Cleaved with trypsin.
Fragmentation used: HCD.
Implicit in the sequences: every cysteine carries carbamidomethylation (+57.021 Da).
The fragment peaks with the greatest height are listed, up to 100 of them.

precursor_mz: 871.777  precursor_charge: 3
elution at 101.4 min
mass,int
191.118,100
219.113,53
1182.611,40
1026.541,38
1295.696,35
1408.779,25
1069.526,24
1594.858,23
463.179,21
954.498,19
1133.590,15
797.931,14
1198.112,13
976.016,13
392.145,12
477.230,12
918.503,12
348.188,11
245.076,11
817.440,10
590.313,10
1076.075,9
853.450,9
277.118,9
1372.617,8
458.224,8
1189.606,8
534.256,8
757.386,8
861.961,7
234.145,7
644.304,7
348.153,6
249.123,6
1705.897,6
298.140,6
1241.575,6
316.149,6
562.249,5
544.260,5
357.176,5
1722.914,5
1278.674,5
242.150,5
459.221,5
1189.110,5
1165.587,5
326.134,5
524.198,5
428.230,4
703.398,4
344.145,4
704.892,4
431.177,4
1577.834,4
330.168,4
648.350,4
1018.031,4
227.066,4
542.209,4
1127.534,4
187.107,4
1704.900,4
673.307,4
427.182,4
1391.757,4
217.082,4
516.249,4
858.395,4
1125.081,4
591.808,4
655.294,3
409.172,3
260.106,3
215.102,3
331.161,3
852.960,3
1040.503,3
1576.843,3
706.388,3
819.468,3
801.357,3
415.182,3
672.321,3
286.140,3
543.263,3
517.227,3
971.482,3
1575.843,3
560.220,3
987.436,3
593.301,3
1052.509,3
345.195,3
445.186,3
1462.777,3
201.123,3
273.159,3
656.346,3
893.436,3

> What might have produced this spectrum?
1. AFEN[Deamidated]VTDLQWLILDHNLLENSK, probability 99%

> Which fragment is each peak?
234.145: y2
348.188: y3
477.230: y4
590.313: y5
703.398: y6
817.440: y7
954.498: y8
1069.526: y9
1182.611: y10
591.808: y10 2+
1295.696: y11
648.350: y11 2+
1408.779: y12
704.892: y12 2+
1594.858: y13
797.931: y13 2+
1722.914: y14
861.961: y14 2+
918.503: y15 2+
976.016: y16 2+
1026.541: y17 2+
1076.075: y18 2+
1198.112: y20 2+
219.113: b2
348.153: b3
463.179: b4
562.249: b5
331.161: y3-NH3
459.221: y4-H2O
1052.509: y9-NH3
1165.587: y10-NH3
1278.674: y11-NH3
1391.757: y12-NH3
1576.843: y13-H2O
1577.834: y13-NH3
1704.900: y14-H2O
1705.897: y14-NH3
852.960: y14-H2O 2+
853.450: y14-NH3 2+
1018.031: y17-NH3 2+
1189.110: y20-H2O 2+
1189.606: y20-NH3 2+
191.118: a2
534.256: a5
187.107: internal N[Deamidated]V-CO
201.123: internal VT
215.102: internal N[Deamidated]V
217.082: internal TD
227.066: internal EN[Deamidated]-H2O
242.150: internal LQ
245.076: internal EN[Deamidated]
249.123: internal FE-CO
277.118: internal FE
298.140: internal N[Deamidated]VT-H2O
316.149: internal N[Deamidated]VT
326.134: internal EN[Deamidated]V-H2O
330.168: internal TDL
344.145: internal EN[Deamidated]V
357.176: internal DLQ
392.145: internal FEN[Deamidated]
428.230: internal LQW
431.177: internal N[Deamidated]VTD
458.224: internal TDLQ

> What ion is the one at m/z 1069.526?
m/z: 1069.526 | Ion: y9 | Description: the last 9 residues (DHNLLENSK), charge 1+

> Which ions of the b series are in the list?
b2, b3, b4 and b5.

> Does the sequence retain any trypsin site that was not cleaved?
No, none.